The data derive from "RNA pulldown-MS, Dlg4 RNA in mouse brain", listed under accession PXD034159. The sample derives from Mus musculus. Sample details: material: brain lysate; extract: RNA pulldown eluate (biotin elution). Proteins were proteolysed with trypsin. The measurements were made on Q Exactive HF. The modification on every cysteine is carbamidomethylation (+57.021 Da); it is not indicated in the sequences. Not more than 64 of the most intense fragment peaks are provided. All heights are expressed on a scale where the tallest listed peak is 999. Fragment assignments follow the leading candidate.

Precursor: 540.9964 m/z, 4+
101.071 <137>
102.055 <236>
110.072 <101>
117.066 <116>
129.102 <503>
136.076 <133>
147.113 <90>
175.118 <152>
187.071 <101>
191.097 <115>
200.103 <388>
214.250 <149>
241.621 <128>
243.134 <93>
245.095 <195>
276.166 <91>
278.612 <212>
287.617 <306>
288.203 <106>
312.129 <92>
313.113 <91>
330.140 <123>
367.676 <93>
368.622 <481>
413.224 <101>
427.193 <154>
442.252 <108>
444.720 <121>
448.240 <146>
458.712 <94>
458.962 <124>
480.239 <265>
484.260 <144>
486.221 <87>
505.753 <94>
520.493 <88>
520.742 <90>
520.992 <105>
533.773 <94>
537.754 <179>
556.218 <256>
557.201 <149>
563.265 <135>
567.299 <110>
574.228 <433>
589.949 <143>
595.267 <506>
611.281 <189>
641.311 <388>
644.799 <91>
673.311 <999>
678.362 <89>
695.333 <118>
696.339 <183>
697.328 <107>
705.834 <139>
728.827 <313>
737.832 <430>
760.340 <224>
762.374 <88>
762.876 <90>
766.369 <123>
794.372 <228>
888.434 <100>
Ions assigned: 175.118: y1 +R; 276.166: y2 +T; 413.224: y3 +H; 484.260: y4 +A; 760.340: y6 +EM(ox); 888.434: y7 +K; 444.720: y7^2+; 480.239: y8^2+ +A; 537.754: y9^2+ +D; 595.267: y10^2+ +D; 644.799: y11^2+ +V; 673.311: y12^2+ +G; 737.832: y13^2+ +E; 794.372: y14^2+ +I; 611.281: y16^3+ +PM(ox); 330.140: b4; 427.193: b5 +P; 574.228: b6 +M(ox); 567.299: y5-CH4SO; 696.339: y6-CH4SO; 448.240: y8-CH4SO^2+; 505.753: y9-CH4SO^2+; 563.265: y10-CH4SO^2+; 641.311: y12-CH4SO^2+; 705.834: y13-CH4SO^2+; 728.827: y13-H2O^2+; 762.374: y14-CH4SO^2+; 312.129: b4-H2O; 313.113: b4-NH3; 556.218: b6-H2O; 557.201: b6-NH3; 101.071: a1; 187.071: internal EG; 243.134: internal IE; 245.095: internal PM(ox); 102.055: imm E; 110.072: imm H; 762.876: y14-CH4SO^2+ isotope
Ranked matches:
- QGGSPM(ox)IEGVDDAKEM(ox)AHTR (0.99)
Matched intensity: 65% | Source protein: Unconventional myosin-Va (Myo5a, Q99104) | Residues: 290-309 | Protein's organism: Mus musculus | Precursor neutral mass: 2159.956 Da